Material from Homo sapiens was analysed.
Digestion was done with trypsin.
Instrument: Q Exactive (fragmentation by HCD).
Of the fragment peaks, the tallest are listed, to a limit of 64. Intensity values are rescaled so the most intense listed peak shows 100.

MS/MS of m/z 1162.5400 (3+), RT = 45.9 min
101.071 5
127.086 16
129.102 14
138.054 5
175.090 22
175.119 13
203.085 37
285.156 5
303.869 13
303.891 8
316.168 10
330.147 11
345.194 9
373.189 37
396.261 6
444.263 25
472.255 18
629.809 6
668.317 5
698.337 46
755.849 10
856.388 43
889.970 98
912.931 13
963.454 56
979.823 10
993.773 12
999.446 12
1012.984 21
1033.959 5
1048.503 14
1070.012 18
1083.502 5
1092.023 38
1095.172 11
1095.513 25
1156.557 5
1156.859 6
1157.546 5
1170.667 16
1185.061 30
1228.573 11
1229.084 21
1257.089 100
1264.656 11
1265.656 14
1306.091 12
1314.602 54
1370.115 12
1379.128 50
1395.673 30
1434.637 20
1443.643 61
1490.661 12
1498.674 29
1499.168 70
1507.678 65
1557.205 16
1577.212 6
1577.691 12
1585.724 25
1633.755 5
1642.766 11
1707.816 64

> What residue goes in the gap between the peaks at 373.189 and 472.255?
The observed gap, 99.066, agrees with the residue mass of valine (V), 99.068.

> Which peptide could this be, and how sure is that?
1. AMLGVQEEDGSWSAVTLSNDHNAQNERELER | 99%

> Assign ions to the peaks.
{"175.12": "y1", "629.81": "y10²⁺", "1395.67": "y11", "698.34": "y11²⁺", "755.85": "y12²⁺", "856.39": "y14²⁺", "912.93": "y15²⁺", "963.45": "y16²⁺", "1012.98": "y17²⁺", "1048.50": "y18²⁺", "1092.02": "y19²⁺", "1185.06": "y20²⁺", "1228.57": "y21²⁺", "1257.09": "y22²⁺", "1314.60": "y23²⁺", "1379.13": "y24²⁺", "1443.64": "y25²⁺", "1507.68": "y26²⁺", "1557.21": "y27²⁺", "1585.72": "y28²⁺", "1095.17": "y29³⁺", "203.09": "b2", "316.17": "b3", "373.19": "b4", "472.26": "b5", "1083.50": "y19-NH3²⁺", "1306.09": "y23-NH3²⁺", "1370.12": "y24-H2O²⁺", "1434.64": "y25-H2O²⁺", "1498.67": "y26-H2O²⁺", "1499.17": "y26-NH3²⁺", "1577.21": "y28-NH3²⁺", "1633.76": "y29-NH3²⁺", "175.09": "a2", "345.19": "a4", "444.26": "a5", "1156.86": "prec-NH3³⁺", "285.16": "internal-GVQ", "101.07": "immonium Q", "1095.51": "y29³⁺ iso1", "1229.08": "y21²⁺ iso1"}